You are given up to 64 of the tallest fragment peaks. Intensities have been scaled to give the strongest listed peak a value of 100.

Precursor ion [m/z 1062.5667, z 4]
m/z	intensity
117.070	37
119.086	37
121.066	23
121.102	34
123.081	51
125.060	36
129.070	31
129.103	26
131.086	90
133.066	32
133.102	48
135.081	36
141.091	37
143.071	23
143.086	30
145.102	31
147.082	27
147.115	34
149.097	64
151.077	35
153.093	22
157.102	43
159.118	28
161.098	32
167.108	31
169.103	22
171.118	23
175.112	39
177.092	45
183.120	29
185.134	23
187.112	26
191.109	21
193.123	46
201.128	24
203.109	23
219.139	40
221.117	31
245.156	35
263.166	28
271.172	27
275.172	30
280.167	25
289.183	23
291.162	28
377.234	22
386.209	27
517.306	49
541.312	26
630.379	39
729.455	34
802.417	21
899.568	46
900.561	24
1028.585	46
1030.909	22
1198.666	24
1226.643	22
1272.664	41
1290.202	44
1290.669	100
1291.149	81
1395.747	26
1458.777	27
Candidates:
  AKNAGVTIQDTLNTLDGLLHLM(+15.99)DQPLSVDEEGLVLLEQK 90%
Formula: C184H308N48O64S; Calculated monoisotopic mass: 4246.2043 Da; Mass error: +7.9 ppm; Protein: Laminin subunit gamma-2 (LAMC2, Q13753); Location: 1088-1126; Species: Homo sapiens; Observed mass: 4246.238 Da; Order taken from the database: A1-V6, T7-L26, S27-V28, D29-E30, G32-L33, L36-E37
Peak assignments:
117.070	37	n/a
119.086	37	n/a
121.066	23	n/a
121.102	34	n/a
123.081	51	n/a
125.060	36	n/a
129.070	31	n/a
129.103	26	y1-H2O
131.086	90	n/a
133.066	32	n/a
133.102	48	n/a
135.081	36	n/a
141.091	37	n/a
143.071	23	n/a
143.086	30	n/a
145.102	31	n/a
147.082	27	n/a
147.115	34	y1
149.097	64	n/a
151.077	35	n/a
153.093	22	n/a
157.102	43	n/a
159.118	28	n/a
161.098	32	n/a
167.108	31	n/a
169.103	22	n/a
171.118	23	n/a
175.112	39	n/a
177.092	45	n/a
183.120	29	n/a
185.134	23	n/a
187.112	26	n/a
191.109	21	n/a
193.123	46	n/a
201.128	24	n/a
203.109	23	n/a
219.139	40	n/a
221.117	31	n/a
245.156	35	n/a
263.166	28	n/a
271.172	27	n/a
275.172	30	y2
280.167	25	n/a
289.183	23	n/a
291.162	28	n/a
377.234	22	n/a
386.209	27	y3-H2O
517.306	49	y4
541.312	26	b6
630.379	39	y5
729.455	34	y6
802.417	21	n/a
899.568	46	y8
900.561	24	n/a
1028.585	46	y9
1030.909	22	n/a
1198.666	24	n/a
1226.643	22	n/a
1272.664	41	y11
1290.202	44	n/a
1290.669	100	n/a
1291.149	81	n/a
1395.747	26	n/a
1458.777	27	y13

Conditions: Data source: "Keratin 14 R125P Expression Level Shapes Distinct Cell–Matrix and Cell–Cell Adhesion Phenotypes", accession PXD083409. organism=Homo sapiens. Sample details: material: integrin adhesion complexes from keratinocytes; time: 72 h culture; extract: DTBP-crosslinked integrin adhesion complex isolation, in-gel trypsin digestion. The peptides result from digestion with trypsin. Acquisition instrument: Q Exactive HF.